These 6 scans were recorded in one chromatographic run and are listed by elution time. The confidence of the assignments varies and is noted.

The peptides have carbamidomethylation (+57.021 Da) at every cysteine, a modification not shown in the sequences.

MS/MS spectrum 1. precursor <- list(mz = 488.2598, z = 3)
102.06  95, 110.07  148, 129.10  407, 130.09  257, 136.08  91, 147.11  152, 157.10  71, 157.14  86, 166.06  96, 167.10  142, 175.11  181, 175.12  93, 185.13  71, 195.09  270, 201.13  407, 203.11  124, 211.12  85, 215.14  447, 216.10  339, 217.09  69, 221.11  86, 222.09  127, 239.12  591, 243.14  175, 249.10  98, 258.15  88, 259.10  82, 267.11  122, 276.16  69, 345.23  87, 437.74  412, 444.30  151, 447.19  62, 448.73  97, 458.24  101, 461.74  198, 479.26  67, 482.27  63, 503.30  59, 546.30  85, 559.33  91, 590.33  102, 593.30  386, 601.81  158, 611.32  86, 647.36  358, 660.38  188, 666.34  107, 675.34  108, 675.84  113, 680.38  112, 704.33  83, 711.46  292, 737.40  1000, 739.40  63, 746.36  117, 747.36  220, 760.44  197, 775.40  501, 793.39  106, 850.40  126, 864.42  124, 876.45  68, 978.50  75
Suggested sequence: LEELKEQPGYEK (high)
Intensity explained: 27%
Bond coverage: 8 of 11
Labelled peaks:
102.06  95 <immonium E>, 110.07  148 <?>, 129.10  407 <y1-H2O>, 130.09  257 <y1-NH3>, 136.08  91 <immonium Y>, 147.11  152 <y1>, 157.10  71 <?>, 157.14  86 <?>, 166.06  96 <?>, 167.10  142 <?>, 175.11  181 <?>, 175.12  93 <?>, 185.13  71 <?>, 195.09  270 <?>, 201.13  407 <?>, 203.11  124 <?>, 211.12  85 <?>, 215.14  447 <a2>, 216.10  339 <?>, 217.09  69 <?>, 221.11  86 <?>, 222.09  127 <?>, 239.12  591 <?>, 243.14  175 <b2>, 249.10  98 <?>, 258.15  88 <y2-H2O>, 259.10  82 <?>, 267.11  122 <?>, 276.16  69 <y2>, 345.23  87 <?>, 437.74  412 <?>, 444.30  151 <?>, 447.19  62 <int. PGYE>, 448.73  97 <?>, 458.24  101 <?>, 461.74  198 <?>, 479.26  67 <?>, 482.27  63 <?>, 503.30  59 <?>, 546.30  85 <y9++>, 559.33  91 <?>, 590.33  102 <?>, 593.30  386 <y5>, 601.81  158 <y10-H2O++>, 611.32  86 <?>, 647.36  358 <?>, 660.38  188 <?>, 666.34  107 <y11-H2O++>, 675.34  108 <y11++>, 675.84  113 <y11++ isotope>, 680.38  112 <?>, 704.33  83 <y6-NH3>, 711.46  292 <?>, 737.40  1000 <?>, 739.40  63 <?>, 746.36  117 <?>, 747.36  220 <?>, 760.44  197 <?>, 775.40  501 <?>, 793.39  106 <?>, 850.40  126 <y7>, 864.42  124 <?>, 876.45  68 <?>, 978.50  75 <y8>

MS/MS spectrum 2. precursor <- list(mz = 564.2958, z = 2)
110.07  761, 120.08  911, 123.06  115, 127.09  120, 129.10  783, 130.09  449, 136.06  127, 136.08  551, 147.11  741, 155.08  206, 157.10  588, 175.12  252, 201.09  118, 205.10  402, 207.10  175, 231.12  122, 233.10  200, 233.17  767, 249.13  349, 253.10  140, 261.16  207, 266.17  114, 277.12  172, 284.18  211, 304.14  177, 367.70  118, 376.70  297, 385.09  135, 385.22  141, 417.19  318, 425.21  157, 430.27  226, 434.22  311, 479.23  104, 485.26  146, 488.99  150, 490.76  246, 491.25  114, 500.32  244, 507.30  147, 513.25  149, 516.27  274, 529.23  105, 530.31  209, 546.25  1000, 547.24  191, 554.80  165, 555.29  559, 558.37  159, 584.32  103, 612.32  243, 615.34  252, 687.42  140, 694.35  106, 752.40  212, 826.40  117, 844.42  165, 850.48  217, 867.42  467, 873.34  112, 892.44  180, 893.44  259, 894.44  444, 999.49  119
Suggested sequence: FLDHVMTHK (high)
Intensity explained: 56%
Bond coverage: 8 of 8
Labelled peaks:
110.07  761 <immonium H>, 120.08  911 <immonium F>, 123.06  115 <?>, 127.09  120 <?>, 129.10  783 <y1-H2O>, 130.09  449 <y1-NH3>, 136.06  127 <?>, 136.08  551 <?>, 147.11  741 <y1>, 155.08  206 <?>, 157.10  588 <?>, 175.12  252 <?>, 201.09  118 <?>, 205.10  402 <int. MT-CO>, 207.10  175 <?>, 231.12  122 <int. VM>, 233.10  200 <int. MT>, 233.17  767 <a2>, 249.13  349 <?>, 253.10  140 <int. DH>, 261.16  207 <b2>, 266.17  114 <y2-H2O>, 277.12  172 <?>, 284.18  211 <y2>, 304.14  177 <?>, 367.70  118 <y6-H2O++>, 376.70  297 <y6++>, 385.09  135 <?>, 385.22  141 <y3>, 417.19  318 <?>, 425.21  157 <y7-H2O++>, 430.27  226 <?>, 434.22  311 <y7++>, 479.23  104 <?>, 485.26  146 <a4>, 488.99  150 <?>, 490.76  246 <y8++>, 491.25  114 <?>, 500.32  244 <?>, 507.30  147 <?>, 513.25  149 <b4>, 516.27  274 <y4>, 529.23  105 <?>, 530.31  209 <?>, 546.25  1000 <?>, 547.24  191 <?>, 554.80  165 <?>, 555.29  559 <precursor-H2O++>, 558.37  159 <?>, 584.32  103 <a5>, 612.32  243 <b5>, 615.34  252 <y5>, 687.42  140 <?>, 694.35  106 <?>, 752.40  212 <y6>, 826.40  117 <b7-H2O>, 844.42  165 <b7>, 850.48  217 <?>, 867.42  467 <y7>, 873.34  112 <?>, 892.44  180 <?>, 893.44  259 <?>, 894.44  444 <?>, 999.49  119 <?>

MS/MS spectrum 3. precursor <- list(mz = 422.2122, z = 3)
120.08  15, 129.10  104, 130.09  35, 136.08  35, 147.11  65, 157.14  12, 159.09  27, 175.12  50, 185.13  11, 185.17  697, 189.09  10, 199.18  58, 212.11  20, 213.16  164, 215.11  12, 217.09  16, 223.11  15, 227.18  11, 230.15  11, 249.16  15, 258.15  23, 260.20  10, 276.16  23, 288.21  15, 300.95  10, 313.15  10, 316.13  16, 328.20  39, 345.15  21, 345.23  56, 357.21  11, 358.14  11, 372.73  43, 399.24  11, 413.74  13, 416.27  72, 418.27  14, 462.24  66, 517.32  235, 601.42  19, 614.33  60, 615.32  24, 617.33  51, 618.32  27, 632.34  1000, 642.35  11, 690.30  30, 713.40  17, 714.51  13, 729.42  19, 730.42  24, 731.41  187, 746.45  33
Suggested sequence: TKETDDIWEK (fairly high)
Intensity explained: 11%
Bond coverage: 5 of 9
Labelled peaks:
120.08  15 <?>, 129.10  104 <y1-H2O>, 130.09  35 <y1-NH3>, 136.08  35 <?>, 147.11  65 <y1>, 157.14  12 <?>, 159.09  27 <immonium W>, 175.12  50 <?>, 185.13  11 <?>, 185.17  697 <?>, 189.09  10 <?>, 199.18  58 <?>, 212.11  20 <?>, 213.16  164 <?>, 215.11  12 <?>, 217.09  16 <?>, 223.11  15 <y3-NH3++>, 227.18  11 <?>, 230.15  11 <b2>, 249.16  15 <?>, 258.15  23 <y2-H2O>, 260.20  10 <?>, 276.16  23 <y2>, 288.21  15 <?>, 300.95  10 <?>, 313.15  10 <?>, 316.13  16 <?>, 328.20  39 <?>, 345.15  21 <?>, 345.23  56 <?>, 357.21  11 <?>, 358.14  11 <?>, 372.73  43 <?>, 399.24  11 <?>, 413.74  13 <?>, 416.27  72 <?>, 418.27  14 <?>, 462.24  66 <y3>, 517.32  235 <?>, 601.42  19 <?>, 614.33  60 <?>, 615.32  24 <?>, 617.33  51 <?>, 618.32  27 <?>, 632.34  1000 <?>, 642.35  11 <?>, 690.30  30 <b6>, 713.40  17 <?>, 714.51  13 <?>, 729.42  19 <?>, 730.42  24 <?>, 731.41  187 <?>, 746.45  33 <?>

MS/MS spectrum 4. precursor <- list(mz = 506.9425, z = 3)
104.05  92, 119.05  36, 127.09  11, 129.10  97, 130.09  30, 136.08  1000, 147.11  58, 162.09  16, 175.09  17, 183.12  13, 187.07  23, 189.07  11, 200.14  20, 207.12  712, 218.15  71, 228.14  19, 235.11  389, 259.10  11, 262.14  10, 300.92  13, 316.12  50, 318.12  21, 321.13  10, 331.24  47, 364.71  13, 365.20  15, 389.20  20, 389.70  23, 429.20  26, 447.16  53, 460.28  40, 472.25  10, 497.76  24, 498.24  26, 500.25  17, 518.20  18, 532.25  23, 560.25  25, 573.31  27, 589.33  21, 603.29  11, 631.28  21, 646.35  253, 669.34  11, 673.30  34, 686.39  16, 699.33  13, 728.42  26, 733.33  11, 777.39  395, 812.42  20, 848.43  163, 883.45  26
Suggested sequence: AYQESVLPNDVRK (low)
Labelled peaks:
104.05  92 <?>, 119.05  36 <?>, 127.09  11 <?>, 129.10  97 <?>, 130.09  30 <y1-NH3>, 136.08  1000 <immonium Y>, 147.11  58 <y1>, 162.09  16 <?>, 175.09  17 <?>, 183.12  13 <?>, 187.07  23 <?>, 189.07  11 <?>, 200.14  20 <?>, 207.12  712 <a2>, 218.15  71 <?>, 228.14  19 <?>, 235.11  389 <b2>, 259.10  11 <?>, 262.14  10 <?>, 300.92  13 <?>, 316.12  50 <?>, 318.12  21 <?>, 321.13  10 <?>, 331.24  47 <?>, 364.71  13 <y6++>, 365.20  15 <?>, 389.20  20 <?>, 389.70  23 <?>, 429.20  26 <?>, 447.16  53 <?>, 460.28  40 <?>, 472.25  10 <?>, 497.76  24 <?>, 498.24  26 <?>, 500.25  17 <?>, 518.20  18 <?>, 532.25  23 <?>, 560.25  25 <?>, 573.31  27 <?>, 589.33  21 <?>, 603.29  11 <?>, 631.28  21 <?>, 646.35  253 <?>, 669.34  11 <?>, 673.30  34 <?>, 686.39  16 <?>, 699.33  13 <?>, 728.42  26 <y6>, 733.33  11 <?>, 777.39  395 <?>, 812.42  20 <?>, 848.43  163 <?>, 883.45  26 <?>

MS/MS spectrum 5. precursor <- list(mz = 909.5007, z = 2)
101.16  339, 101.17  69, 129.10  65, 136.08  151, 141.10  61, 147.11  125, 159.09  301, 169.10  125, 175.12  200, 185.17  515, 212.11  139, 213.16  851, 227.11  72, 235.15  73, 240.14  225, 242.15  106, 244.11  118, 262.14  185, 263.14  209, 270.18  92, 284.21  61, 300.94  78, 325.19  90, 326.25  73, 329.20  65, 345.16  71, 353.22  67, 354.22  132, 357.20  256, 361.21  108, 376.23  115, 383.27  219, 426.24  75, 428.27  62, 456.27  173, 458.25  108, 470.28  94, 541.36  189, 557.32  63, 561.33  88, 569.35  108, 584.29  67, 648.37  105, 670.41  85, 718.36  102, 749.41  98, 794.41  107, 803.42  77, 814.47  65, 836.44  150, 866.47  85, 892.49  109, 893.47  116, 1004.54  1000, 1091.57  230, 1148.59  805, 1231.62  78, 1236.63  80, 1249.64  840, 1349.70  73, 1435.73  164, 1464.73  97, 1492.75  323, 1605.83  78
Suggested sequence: LVIGWTGSPASTSSLVDK (high)
Intensity explained: 71%
Bond coverage: 14 of 17
Labelled peaks:
101.16  339 <?>, 101.17  69 <?>, 129.10  65 <y1-H2O>, 136.08  151 <?>, 141.10  61 <int. PA-CO>, 147.11  125 <y1>, 159.09  301 <immonium W>, 169.10  125 <int. PA>, 175.12  200 <?>, 185.17  515 <a2>, 212.11  139 <?>, 213.16  851 <b2>, 227.11  72 <?>, 235.15  73 <?>, 240.14  225 <?>, 242.15  106 <?>, 244.11  118 <int. GW>, 262.14  185 <y2>, 263.14  209 <?>, 270.18  92 <int. VIG>, 284.21  61 <?>, 300.94  78 <?>, 325.19  90 <?>, 326.25  73 <b3>, 329.20  65 <?>, 345.16  71 <int. GWT>, 353.22  67 <?>, 354.22  132 <?>, 357.20  256 <int. IGW>, 361.21  108 <y3>, 376.23  115 <?>, 383.27  219 <b4>, 426.24  75 <?>, 428.27  62 <?>, 456.27  173 <int. VIGW>, 458.25  108 <int. IGWT>, 470.28  94 <?>, 541.36  189 <a5>, 557.32  63 <?>, 561.33  88 <y5>, 569.35  108 <b5>, 584.29  67 <?>, 648.37  105 <y6>, 670.41  85 <b6>, 718.36  102 <y14++>, 749.41  98 <y7>, 794.41  107 <y16-H2O++>, 803.42  77 <y16++>, 814.47  65 <?>, 836.44  150 <y8>, 866.47  85 <?>, 892.49  109 <?>, 893.47  116 <?>, 1004.54  1000 <y10>, 1091.57  230 <y11>, 1148.59  805 <y12>, 1231.62  78 <?>, 1236.63  80 <?>, 1249.64  840 <y13>, 1349.70  73 <?>, 1435.73  164 <y14>, 1464.73  97 <?>, 1492.75  323 <y15>, 1605.83  78 <y16>

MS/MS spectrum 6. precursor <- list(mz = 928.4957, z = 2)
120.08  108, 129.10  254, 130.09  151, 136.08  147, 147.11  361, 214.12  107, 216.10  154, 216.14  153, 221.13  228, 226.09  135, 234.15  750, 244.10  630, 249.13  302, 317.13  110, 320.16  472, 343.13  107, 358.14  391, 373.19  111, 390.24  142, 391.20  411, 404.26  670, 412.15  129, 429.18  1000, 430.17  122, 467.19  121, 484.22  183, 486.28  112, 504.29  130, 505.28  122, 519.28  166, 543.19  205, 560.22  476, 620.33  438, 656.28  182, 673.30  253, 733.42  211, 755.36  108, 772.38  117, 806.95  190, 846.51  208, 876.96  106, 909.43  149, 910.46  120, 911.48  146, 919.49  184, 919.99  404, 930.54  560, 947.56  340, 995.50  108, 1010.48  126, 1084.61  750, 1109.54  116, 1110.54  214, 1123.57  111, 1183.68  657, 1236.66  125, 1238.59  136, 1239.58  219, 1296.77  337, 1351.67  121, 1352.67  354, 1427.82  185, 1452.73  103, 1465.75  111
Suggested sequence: NENAMIVHTLITDGLSK (high)
Intensity explained: 68%
Bond coverage: 14 of 16
Labelled peaks:
120.08  108 <?>, 129.10  254 <y1-H2O>, 130.09  151 <y1-NH3>, 136.08  147 <?>, 147.11  361 <y1>, 214.12  107 <?>, 216.10  154 <a2>, 216.14  153 <y2-H2O>, 221.13  228 <?>, 226.09  135 <b2-H2O>, 234.15  750 <y2>, 244.10  630 <b2>, 249.13  302 <?>, 317.13  110 <int. NAM>, 320.16  472 <?>, 343.13  107 <?>, 358.14  391 <b3>, 373.19  111 <?>, 390.24  142 <?>, 391.20  411 <?>, 404.26  670 <y4>, 412.15  129 <b4-NH3>, 429.18  1000 <b4>, 430.17  122 <?>, 467.19  121 <?>, 484.22  183 <?>, 486.28  112 <?>, 504.29  130 <?>, 505.28  122 <?>, 519.28  166 <y5>, 543.19  205 <b5-NH3>, 560.22  476 <b5>, 620.33  438 <y6>, 656.28  182 <b6-NH3>, 673.30  253 <b6>, 733.42  211 <y7>, 755.36  108 <b7-NH3>, 772.38  117 <b7>, 806.95  190 <y15++>, 846.51  208 <y8>, 876.96  106 <?>, 909.43  149 <b8>, 910.46  120 <?>, 911.48  146 <?>, 919.49  184 <precursor-H2O++>, 919.99  404 <precursor-NH3++>, 930.54  560 <?>, 947.56  340 <y9>, 995.50  108 <?>, 1010.48  126 <b9>, 1084.61  750 <y10>, 1109.54  116 <?>, 1110.54  214 <?>, 1123.57  111 <b10>, 1183.68  657 <y11>, 1236.66  125 <b11>, 1238.59  136 <?>, 1239.58  219 <?>, 1296.77  337 <y12>, 1351.67  121 <?>, 1352.67  354 <?>, 1427.82  185 <y13>, 1452.73  103 <b13>, 1465.75  111 <?>
Looks chimeric with: TFAAILENYQQADGSVK (2+, m/z 927.98): b2 249.13, b3 320.16, y4 390.24, b4 391.20, b5 504.29, y10 1109.54, y11 1238.59, y12 1351.67

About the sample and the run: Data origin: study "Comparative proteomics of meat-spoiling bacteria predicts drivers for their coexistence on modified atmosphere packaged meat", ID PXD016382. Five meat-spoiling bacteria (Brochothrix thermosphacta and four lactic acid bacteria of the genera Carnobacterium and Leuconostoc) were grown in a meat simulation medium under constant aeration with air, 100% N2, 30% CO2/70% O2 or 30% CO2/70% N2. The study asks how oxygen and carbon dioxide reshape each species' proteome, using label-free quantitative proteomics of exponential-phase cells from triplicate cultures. Conditions of this sample: material: bacterial cells; medium: meat simulation medium; time: exponential growth phase. The proteins underwent trypsin digestion. Spectra were acquired by HCD fragmentation; the instrument was Q Exactive HF-X.